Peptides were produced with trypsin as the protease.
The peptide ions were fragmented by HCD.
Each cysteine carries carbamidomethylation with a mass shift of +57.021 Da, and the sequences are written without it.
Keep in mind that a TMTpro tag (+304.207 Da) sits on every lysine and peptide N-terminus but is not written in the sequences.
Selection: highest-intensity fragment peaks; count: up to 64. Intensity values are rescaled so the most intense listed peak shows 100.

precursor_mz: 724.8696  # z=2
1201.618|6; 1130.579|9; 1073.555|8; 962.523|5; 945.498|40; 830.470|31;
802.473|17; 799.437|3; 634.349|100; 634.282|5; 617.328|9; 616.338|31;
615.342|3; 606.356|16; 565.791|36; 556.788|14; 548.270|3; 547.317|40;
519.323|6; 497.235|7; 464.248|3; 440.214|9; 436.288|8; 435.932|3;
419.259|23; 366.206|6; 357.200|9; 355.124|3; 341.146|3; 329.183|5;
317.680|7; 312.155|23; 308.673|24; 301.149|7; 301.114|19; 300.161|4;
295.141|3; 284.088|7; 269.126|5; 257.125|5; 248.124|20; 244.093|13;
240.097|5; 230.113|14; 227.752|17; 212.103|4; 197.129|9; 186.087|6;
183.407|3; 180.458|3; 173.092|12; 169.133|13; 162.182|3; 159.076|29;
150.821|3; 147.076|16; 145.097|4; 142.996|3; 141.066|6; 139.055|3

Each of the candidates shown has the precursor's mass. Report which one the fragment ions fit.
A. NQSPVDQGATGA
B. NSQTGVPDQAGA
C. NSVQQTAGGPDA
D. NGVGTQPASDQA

The answer is A, NQSPVDQGATGA. Tally of matched b and y ions: 10 for A, 3 for B, 2 for C and 1 for D.

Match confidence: confident
Identified fragments:
y2	147.076
y3	248.124
b1	419.259
b2	547.317
b3	634.349
b5	830.470
b6	945.498
b7	1073.555
b8	1130.579
b9	1201.618
y3-H2O	230.113
y4-H2O	301.149
b3-H2O	616.338
b3-NH3	617.328
a2	519.323
a3	606.356
a5	802.473
int. TG-H2O	141.066
int. AT-CO	145.097
int. TG	159.076
int. PV-CO	169.133
int. AT	173.092
int. QG	186.087
int. PV	197.129
int. DQ	244.093
int. QGA	257.125
int. DQG	301.114
int. PVD	312.155
int. PVDQ	440.214
int. PVDQG	497.235